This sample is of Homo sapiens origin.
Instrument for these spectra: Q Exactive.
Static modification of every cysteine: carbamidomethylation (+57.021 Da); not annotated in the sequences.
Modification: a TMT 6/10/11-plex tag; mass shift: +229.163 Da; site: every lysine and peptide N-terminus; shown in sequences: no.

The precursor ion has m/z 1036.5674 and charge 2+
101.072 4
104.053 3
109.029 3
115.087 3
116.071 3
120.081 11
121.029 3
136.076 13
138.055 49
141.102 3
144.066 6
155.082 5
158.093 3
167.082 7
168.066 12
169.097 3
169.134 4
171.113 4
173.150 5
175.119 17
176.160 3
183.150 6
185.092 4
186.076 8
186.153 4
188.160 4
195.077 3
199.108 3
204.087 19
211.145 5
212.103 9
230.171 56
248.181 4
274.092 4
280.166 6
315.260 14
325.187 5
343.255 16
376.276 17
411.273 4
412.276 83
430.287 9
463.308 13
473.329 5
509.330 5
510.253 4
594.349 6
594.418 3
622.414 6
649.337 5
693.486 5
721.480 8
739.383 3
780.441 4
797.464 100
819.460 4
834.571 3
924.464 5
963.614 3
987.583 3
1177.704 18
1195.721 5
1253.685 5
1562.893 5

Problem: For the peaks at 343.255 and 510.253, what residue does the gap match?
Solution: The spacing of 166.998 matches serine (S) with phosphorylation, whose residue mass is 166.998.

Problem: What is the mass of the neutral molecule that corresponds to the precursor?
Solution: Neutral mass = 2 × (m/z − 1.00728) = 2071.120 Da.

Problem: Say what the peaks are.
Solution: 175.119 is y1 +R, 797.464 is y7, 1253.685 is y11, 1562.893 is y14 +PLV, 343.255 is b1 +L, 510.253 is b2 +S(+79.97), 819.460 is b5 +PLV, 158.093 is y1-NH3, 780.441 is y7-NH3, 412.276 is b2-H3PO4, 509.330 is b3-H3PO4, 622.414 is b4-H3PO4, 721.480 is b5-H3PO4, 834.571 is b6-H3PO4, 963.614 is b7-H3PO4, 1177.704 is b9-H3PO4, 315.260 is a1, 987.583 is prec-H3PO4²⁺, 171.113 is internal AV, 183.150 is internal PL-CO, 211.145 is internal PL, 212.103 is internal PN, 325.187 is internal PNI, 101.072 is immonium Q, 230.171 is cleaved tag

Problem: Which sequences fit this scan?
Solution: LS(+79.97)PLVLEVDPNIQAVR (prob. 99%)